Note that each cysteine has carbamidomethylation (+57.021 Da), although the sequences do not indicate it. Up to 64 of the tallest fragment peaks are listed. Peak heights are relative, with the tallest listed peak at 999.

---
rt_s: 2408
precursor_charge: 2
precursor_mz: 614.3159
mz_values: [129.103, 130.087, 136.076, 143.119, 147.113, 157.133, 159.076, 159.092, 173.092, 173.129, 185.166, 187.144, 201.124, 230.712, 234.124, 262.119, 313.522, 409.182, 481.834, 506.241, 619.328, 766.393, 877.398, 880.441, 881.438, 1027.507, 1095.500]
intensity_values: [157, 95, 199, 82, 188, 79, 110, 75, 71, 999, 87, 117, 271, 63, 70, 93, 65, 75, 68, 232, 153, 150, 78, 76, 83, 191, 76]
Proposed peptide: SIFNFLNNMK
Probability: 99%
Other contenders: none
Modifications: none | Molecular formula: C56H86N14O15S | Calculated monoisotopic mass: 1226.6118 Da | Precursor error: +4.5 ppm | Share of listed intensity explained: 69% | Cleavages seen: 6 of 9 | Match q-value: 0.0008 | Stretches of unproven order: S1-I2, N7-M9
Labelled peaks: y1-H2O (129.10), y1-NH3 (130.09), y1 (147.11), a2 (173.13), b2 (201.12), int FN-CO (234.12), int FN (262.12), y4 (506.24), y5 (619.33), y6 (766.39), y7 (880.44), y7 isotope (881.44), y8 (1027.51)

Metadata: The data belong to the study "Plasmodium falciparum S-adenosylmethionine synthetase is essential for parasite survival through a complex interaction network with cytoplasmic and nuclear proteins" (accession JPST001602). Sample details: organism: Plasmodium falciparum; strain: NF54; extract: streptavidin pull-down of biotinylated proteins; method: nanoLC-MS/MS Orbitrap Exploris 480 DDA positive mode. Protease: trypsin. Fragmentation type: HCD.